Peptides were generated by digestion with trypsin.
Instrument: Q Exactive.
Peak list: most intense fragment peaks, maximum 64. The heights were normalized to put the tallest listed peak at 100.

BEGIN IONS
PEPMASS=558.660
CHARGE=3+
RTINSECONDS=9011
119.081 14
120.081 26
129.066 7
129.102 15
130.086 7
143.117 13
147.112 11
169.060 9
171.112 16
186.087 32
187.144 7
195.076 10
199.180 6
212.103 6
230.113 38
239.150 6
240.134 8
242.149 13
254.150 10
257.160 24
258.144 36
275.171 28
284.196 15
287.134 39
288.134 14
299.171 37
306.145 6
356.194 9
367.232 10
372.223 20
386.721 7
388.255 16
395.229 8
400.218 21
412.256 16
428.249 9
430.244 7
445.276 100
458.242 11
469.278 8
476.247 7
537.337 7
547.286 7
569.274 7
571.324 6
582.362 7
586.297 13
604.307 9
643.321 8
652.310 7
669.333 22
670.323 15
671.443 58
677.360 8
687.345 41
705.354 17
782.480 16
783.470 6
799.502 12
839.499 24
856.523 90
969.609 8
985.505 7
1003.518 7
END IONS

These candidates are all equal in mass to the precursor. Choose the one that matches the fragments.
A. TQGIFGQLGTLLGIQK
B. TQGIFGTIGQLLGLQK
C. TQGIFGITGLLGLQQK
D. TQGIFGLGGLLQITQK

B fits best. Counting the matched b and y ions gives 11 for A, 15 for B, 9 for C and 7 for D.

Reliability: confident
Fragment assignments:
| m/z | ion |
|---|---|
| 147.112 | y1 |
| 275.171 | y2 |
| 388.255 | y3 |
| 445.276 | y4 |
| 671.443 | y6 |
| 799.502 | y7 |
| 856.523 | y8 |
| 969.609 | y9 |
| 230.113 | b2 |
| 287.134 | b3 |
| 400.218 | b4 |
| 547.286 | b5 |
| 604.307 | b6 |
| 705.354 | b7 |
| 1003.518 | b10 |
| 129.102 | y1-H2O |
| 130.086 | y1-NH3 |
| 257.160 | y2-H2O |
| 258.144 | y2-NH3 |
| 428.249 | y4-NH3 |
| 782.480 | y7-NH3 |
| 839.499 | y8-NH3 |
| 212.103 | b2-H2O |
| 586.297 | b6-H2O |
| 687.345 | b7-H2O |
| 985.505 | b10-H2O |
| 372.223 | a4 |
| 677.360 | a7 |
| 143.117 | int(GI-CO) |
| 171.112 | int(GI) |
| 186.087 | int(QG) |
| 242.149 | int(QL) |
| 284.196 | int(LLG) |
| 288.134 | int(FGT-H2O) |
| 299.171 | int(QGI) |
| 306.145 | int(FGT) |
| 412.256 | int(IGQL) |
| 120.081 | imm. F |